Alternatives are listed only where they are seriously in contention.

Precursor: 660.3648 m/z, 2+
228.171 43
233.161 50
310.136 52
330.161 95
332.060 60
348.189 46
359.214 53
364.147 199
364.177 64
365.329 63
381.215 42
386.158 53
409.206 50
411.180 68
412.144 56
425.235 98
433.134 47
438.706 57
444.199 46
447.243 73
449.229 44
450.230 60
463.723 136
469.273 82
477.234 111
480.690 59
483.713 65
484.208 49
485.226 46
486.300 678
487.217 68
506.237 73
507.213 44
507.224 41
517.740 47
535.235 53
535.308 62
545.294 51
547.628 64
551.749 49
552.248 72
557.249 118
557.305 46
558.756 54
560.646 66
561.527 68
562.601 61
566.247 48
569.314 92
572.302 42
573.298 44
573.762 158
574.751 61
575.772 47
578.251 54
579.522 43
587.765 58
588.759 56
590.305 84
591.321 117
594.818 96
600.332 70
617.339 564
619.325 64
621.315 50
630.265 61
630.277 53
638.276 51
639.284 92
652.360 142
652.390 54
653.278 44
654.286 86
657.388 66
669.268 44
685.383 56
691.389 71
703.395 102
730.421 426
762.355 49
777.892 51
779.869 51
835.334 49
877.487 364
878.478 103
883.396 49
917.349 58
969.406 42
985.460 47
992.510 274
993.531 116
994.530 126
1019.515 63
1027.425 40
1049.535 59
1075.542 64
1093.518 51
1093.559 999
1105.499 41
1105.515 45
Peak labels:
| m/z | ion |
|---|---|
| 486.300 | y4+ |
| 617.339 | y5+ +M |
| 730.421 | y6+ +L |
| 877.487 | y7+ +F |
| 992.510 | y8+ +D |
| 1093.559 | y9+ +T |
| 703.395 | b6+ |
| 469.273 | y4-NH3+ |
| 1075.542 | y9-H2O+ |
| 594.818 | y10-H2O++ |
| 425.235 | b4-H2O+ |
| 572.302 | b5-H2O+ |
| 685.383 | b6-H2O+ |
| 330.161 | internal-ITD |
| 364.147 | internal-TDF |
| 507.224 | internal-DFLM |
Top candidate: IITDFLMPLTR
Match confidence: 99%
Modifications: none
Elemental formula: C61H102N14O16S
Monoisotopic mass: 1318.7319 Da
Explained intensity: 44%
Bonds covered: 6 of 10
Neutral mass: 1318.715 Da
Residues whose order the peaks leave open: P8-R11

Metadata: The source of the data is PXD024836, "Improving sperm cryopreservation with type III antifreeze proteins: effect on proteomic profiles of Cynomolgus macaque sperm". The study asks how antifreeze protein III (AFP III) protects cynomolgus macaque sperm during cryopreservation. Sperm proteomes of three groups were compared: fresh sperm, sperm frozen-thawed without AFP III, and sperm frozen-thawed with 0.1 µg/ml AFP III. Experimental condition: organism: Macaca fascicularis; material: sperm. Protein digestion was performed with trypsin. Spectrometer: timsTOF Pro.